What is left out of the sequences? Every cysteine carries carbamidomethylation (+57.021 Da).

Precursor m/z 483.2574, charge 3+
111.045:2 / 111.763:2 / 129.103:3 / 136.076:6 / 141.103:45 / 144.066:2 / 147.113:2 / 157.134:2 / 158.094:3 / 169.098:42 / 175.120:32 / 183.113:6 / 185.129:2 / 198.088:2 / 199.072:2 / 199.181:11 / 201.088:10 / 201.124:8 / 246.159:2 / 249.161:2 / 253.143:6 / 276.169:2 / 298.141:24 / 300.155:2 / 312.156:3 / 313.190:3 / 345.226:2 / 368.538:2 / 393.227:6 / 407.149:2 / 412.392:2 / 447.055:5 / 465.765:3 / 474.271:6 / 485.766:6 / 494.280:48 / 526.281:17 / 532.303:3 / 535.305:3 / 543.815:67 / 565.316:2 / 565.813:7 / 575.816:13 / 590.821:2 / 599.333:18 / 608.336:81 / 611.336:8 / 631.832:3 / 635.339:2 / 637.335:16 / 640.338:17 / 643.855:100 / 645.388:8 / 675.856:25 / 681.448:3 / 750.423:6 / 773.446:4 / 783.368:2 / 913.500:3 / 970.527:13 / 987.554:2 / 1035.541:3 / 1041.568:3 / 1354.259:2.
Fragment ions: a2 141.10, y1-NH3 158.09, b2 169.10, y1 175.12, y2 246.16, b3 298.14, internal AEV 300.16, y3 393.23, y9-CH4SO++ 494.28, y9++ 526.28, y4-NH3 532.30, y10-CH4SO++ 543.82, y10++ 575.82, y11-CH4SO++ 608.34, y11++ 640.34, y12-CH4SO++ 643.86, y5-NH3 645.39, y12++ 675.86, y6-NH3 773.45, y9-CH4SO 987.55
Putative IDs:
1. PAEVGGM[+15.9949]QLRFAR | firm
Modified residues: oxidation on M7; Elemental formula: C62H102N20O18S; Error: +7.0 ppm; Species: Homo sapiens; Order taken from the database: G5-R10

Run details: Sample origin: Homo sapiens. Digestion of the proteins employed trypsin. Ion dissociation was performed by HCD.